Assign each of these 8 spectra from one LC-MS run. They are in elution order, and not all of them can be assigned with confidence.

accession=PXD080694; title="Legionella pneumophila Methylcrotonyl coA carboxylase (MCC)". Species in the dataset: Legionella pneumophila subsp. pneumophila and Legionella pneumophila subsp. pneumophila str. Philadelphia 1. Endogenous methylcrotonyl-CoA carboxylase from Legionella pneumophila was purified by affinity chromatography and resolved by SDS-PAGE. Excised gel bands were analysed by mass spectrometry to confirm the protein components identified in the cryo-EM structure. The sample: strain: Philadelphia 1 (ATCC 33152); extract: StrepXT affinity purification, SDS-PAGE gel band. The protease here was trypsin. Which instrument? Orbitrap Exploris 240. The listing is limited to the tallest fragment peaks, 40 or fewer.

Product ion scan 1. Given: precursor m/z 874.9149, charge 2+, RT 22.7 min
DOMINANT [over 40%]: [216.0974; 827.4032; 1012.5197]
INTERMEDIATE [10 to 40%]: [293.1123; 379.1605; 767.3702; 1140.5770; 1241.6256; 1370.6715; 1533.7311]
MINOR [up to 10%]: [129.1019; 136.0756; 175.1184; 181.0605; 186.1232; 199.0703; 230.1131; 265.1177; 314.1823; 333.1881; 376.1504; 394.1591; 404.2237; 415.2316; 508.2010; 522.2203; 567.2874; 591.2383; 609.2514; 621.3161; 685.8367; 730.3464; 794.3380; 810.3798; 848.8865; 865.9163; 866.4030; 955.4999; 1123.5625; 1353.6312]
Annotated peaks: y1 (175.1184), y3 (333.1881), y4 (404.2237), y5 (567.2874), y6 (730.3464), y7 (827.4032), y8 (955.4999), y9 (1012.5197), y10 (1140.5770), y11 (1241.6256), y11++ (621.3161), y12 (1370.6715), y12++ (685.8367), y13 (1533.7311), y13++ (767.3702), b2 (216.0974), b3 (379.1605), b4 (508.2010), b5 (609.2514), y7-NH3 (810.3798), y12-NH3 (1353.6312), b2-NH3 (199.0703), b5-H2O (591.2383), precursor-H2O++ (865.9163), precursor-NH3++ (866.4030), internal GK (186.1232), internal TQ (230.1131), internal YE-CO (265.1177), internal YE (293.1123), internal QGK (314.1823), internal YET-H2O (376.1504), internal YET (394.1591), internal TQGK (415.2316), internal QYET (522.2203), Y immonium (136.0756)
Call: SQYETQGKPYYASAR (likely, 75%)

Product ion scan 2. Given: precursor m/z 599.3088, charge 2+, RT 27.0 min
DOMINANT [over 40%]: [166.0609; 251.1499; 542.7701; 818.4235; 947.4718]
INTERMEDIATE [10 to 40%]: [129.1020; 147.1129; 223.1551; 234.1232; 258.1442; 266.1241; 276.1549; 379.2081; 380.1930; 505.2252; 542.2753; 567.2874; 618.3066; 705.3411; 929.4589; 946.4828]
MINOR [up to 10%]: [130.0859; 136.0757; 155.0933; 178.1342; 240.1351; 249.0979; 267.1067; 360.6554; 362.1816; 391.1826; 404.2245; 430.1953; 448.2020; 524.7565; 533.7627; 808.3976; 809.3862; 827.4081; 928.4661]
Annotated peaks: y1 (147.1129), y2 (276.1549), y3 (391.1826), y4 (448.2020), y5 (505.2252), y6 (618.3066), y7 (705.3411), y8 (818.4235), y9 (947.4718), y10++ (542.7701), b2 (251.1499), b3 (380.1930), b8++ (404.2245), y1-H2O (129.1020), y1-NH3 (130.0859), y2-H2O (258.1442), y4-H2O (430.1953), y9-H2O (929.4589), y10-H2O++ (533.7627), b3-H2O (362.1816), a2 (223.1551), internal HQ[+0.9840] (267.1067)
Call: IHQ[+0.9840]ISLGGDEK (confident, 98%)
Backbone bonds with an ion: 10 of 10

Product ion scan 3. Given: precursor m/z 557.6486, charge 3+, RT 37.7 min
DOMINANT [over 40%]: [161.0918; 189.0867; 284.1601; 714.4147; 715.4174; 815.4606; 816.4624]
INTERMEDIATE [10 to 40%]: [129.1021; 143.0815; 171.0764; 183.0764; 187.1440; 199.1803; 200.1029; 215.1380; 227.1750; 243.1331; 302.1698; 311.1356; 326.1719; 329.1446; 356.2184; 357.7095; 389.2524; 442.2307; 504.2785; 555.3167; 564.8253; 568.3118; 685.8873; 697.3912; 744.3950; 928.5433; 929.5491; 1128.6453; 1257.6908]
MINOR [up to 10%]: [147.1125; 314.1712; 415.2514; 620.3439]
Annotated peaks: y1 (147.1125), y3 (389.2524), y4 (504.2785), y6 (714.4147), y6++ (357.7095), y7 (815.4606), y8 (928.5433), b2 (189.0867), b3 (302.1698), b4 (415.2514), y1-H2O (129.1021), y6-NH3 (697.3912), y10-H2O++ (555.3167), b2-H2O (171.0764), b3-H2O (284.1601), a2 (161.0918), internal TI-CO (187.1440), internal II-CO (199.1803), internal AQ (200.1029), internal TI (215.1380), internal II (227.1750), internal IE (243.1331), internal EAQ-H2O (311.1356), internal IEA (314.1712), internal PID (326.1719), internal EAQ (329.1446), internal IIE (356.2184), internal IEAQ (442.2307), internal PIDNK (568.3118), y7 M+1 (816.4624)
Call: STIIEAQITPIDNKK (confident, 99%)
Backbone bonds with an ion: 9 of 14

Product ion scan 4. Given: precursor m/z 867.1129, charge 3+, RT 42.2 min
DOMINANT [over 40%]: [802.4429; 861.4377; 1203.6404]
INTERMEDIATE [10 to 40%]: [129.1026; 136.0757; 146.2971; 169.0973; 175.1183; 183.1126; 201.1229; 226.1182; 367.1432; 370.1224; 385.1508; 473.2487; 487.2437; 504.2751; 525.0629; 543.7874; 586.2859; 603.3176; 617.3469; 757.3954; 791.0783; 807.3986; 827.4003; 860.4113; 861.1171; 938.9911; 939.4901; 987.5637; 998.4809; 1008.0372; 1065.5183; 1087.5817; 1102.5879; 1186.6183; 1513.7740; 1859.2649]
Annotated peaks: y1 (175.1183), y4 (504.2751), y7 (802.4429), y8 (987.5637), y9 (1102.5879), y10 (1203.6404), y12 (1513.7740), y12++ (757.3954), y15++ (938.9911), y19+++ (791.0783), b5 (586.2859), b7 (860.4113), b8++ (487.2437), b9++ (543.7874), y10-NH3 (1186.6183), a2 (201.1229), precursor-H2O+++ (861.1171), precursor-NH3+++ (861.4377), Y immonium (136.0757), y15++ M+1 (939.4901)
Call: VENKDHHLIFYTDK[+57.0215]GQLSIER (likely, 75%)

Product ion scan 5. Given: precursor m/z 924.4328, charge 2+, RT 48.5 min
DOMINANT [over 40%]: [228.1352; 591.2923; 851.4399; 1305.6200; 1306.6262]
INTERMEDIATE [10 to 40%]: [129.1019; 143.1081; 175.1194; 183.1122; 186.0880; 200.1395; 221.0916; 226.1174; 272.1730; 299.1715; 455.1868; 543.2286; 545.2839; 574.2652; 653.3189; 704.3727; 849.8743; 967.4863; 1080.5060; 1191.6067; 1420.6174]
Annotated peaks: y1 (175.1194), y5 (591.2923), y6 (704.3727), y7 (851.4399), y9 (1080.5060), y11 (1305.6200), y11++ (653.3189), b2 (228.1352), b3 (299.1715), y5-NH3 (574.2652), a2 (200.1395), internal NA (186.0880), internal PQ (226.1174), internal DPQN (455.1868), y11 M+1 (1306.6262)
Call: INAEDPQNDFLPS[+27.9949]FGR (probable, 85%)
Backbone bonds with an ion: 8 of 15

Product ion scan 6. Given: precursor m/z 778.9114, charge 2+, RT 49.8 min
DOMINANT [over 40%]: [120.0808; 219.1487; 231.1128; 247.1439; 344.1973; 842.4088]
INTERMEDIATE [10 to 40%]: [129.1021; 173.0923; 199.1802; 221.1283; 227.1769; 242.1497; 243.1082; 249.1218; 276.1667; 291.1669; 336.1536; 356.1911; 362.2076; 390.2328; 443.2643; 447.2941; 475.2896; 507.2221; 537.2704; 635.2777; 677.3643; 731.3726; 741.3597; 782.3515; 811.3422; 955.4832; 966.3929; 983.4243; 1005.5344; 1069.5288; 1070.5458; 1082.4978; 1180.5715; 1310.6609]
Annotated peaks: y3 (291.1669), y4 (390.2328), y5 (537.2704), y7 (741.3597), y8 (842.4088), y9 (955.4832), y10 (1069.5288), y12 (1310.6609), b2 (247.1439), y1-H2O (129.1021), y7-CH4SO (677.3643), y10-CH4SO (1005.5344), y11-NH3 (1180.5715), a2 (219.1487), internal LQN (356.1911), F immonium (120.0808)
Call: VFLQNITGFM[+15.9949]VGSK (confident, 99%)
Backbone bonds with an ion: 8 of 13

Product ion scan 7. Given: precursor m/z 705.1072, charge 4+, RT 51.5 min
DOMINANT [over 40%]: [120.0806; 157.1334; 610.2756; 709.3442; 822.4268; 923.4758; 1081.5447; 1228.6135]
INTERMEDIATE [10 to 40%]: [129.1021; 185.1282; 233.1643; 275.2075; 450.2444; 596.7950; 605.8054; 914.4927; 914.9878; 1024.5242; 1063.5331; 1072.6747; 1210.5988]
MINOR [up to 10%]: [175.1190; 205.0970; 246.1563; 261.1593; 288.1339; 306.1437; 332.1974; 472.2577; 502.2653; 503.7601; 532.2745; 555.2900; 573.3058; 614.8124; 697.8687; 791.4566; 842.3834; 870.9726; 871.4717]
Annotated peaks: y2 (275.2075), y9 (1072.6747), y14++ (870.9726), y15++ (914.4927), b2 (261.1593), y1-H2O (129.1021), b7-NH3 (842.3834), a2 (233.1643), F immonium (120.0806), y14++ M+1 (871.4717), y15++ M+1 (914.9878)
Call: FINNQQNMSC[+57.0215]ELEHPFILLVDKK (possible, 60%)

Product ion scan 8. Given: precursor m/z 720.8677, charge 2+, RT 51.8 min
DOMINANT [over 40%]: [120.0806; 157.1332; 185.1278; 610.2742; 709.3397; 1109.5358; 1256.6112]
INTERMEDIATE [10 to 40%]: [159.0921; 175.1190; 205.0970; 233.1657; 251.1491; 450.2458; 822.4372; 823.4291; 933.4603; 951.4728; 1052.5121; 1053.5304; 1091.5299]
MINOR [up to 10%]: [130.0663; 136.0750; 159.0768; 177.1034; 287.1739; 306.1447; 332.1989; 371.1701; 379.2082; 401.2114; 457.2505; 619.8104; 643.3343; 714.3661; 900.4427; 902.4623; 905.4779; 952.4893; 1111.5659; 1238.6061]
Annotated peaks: y1 (175.1190), y4 (450.2458), y5 (610.2742), y6 (709.3397), y7 (822.4372), y8 (951.4728), y9 (1052.5121), y10 (1109.5358), y11 (1256.6112), b2 (185.1278), b3 (332.1989), y8-H2O (933.4603), y10-H2O (1091.5299), y11-H2O (1238.6061), y11-H2O++ (619.8104), a2 (157.1332), internal GT (159.0768), internal FG-CO (177.1034), internal FG (205.0970), internal FGT (306.1447), F immonium (120.0806)
Call: ALFGTT[+27.9949]LVC[+57.0215]GFAR (probable, 90%)
Backbone bonds with an ion: 9 of 12